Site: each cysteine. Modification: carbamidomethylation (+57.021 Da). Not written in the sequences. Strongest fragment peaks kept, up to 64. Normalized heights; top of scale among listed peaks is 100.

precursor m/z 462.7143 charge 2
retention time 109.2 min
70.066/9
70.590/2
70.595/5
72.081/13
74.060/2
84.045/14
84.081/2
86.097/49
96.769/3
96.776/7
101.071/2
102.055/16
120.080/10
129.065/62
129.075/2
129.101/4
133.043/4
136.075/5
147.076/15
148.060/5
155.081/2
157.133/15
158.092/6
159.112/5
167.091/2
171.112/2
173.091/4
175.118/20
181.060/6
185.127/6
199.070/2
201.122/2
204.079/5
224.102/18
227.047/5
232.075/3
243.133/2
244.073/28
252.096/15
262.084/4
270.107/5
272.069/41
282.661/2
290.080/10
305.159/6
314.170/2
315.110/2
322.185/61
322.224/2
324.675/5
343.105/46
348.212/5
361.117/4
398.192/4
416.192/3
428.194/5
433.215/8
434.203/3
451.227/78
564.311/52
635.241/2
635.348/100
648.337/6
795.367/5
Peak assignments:
* 635.348 = y5
* 451.227 = y3
* 322.185 = y2
* 564.311 = y4
* 86.097 = immonium L/I
* 343.105 = b3-H2O
* 272.069 = b2-H2O
* 175.118 = y1
* 102.055 = a1
* 157.133 = internal AI-CO
* 84.045 = immonium E-H2O
* 290.080 = b2
* 120.080 = immonium F
* 433.215 = y3-H2O
* 158.092 = y1-NH3
* 185.127 = internal AI
* 305.159 = y2-NH3
* 204.079 = internal CA-CO
* 398.192 = y6++
* 361.117 = b3
* 262.084 = a2
* 133.043 = immonium C(cam)
* 232.075 = internal CA
* 434.203 = y3-NH3
* 314.170 = internal AIE
* 243.133 = internal IE
* 282.661 = y4++
Likeliest peptide: ECAIEFR
Match confidence: 99%
Modified residues: only the fixed ones | Molecular formula: C39H61N11O13S | Calculated mass: 923.4171 Da | Intensity explained: 68% | Bond coverage: 6 of 6 | Observed mass: 923.414 Da

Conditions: Proteins extracted in 2% SDC with sonication, reduced, alkylated and digested twice with trypsin, desalted on C18 tips; label-free reverse-phase nanoLC (180 min gradient) on a Q Exactive Plus, positive mode, top-10 HCD. Recorded for this sample: organism: Synechococcus; treatment: cyanophage infection. Digestion protease: trypsin. Acquired with HCD fragmentation.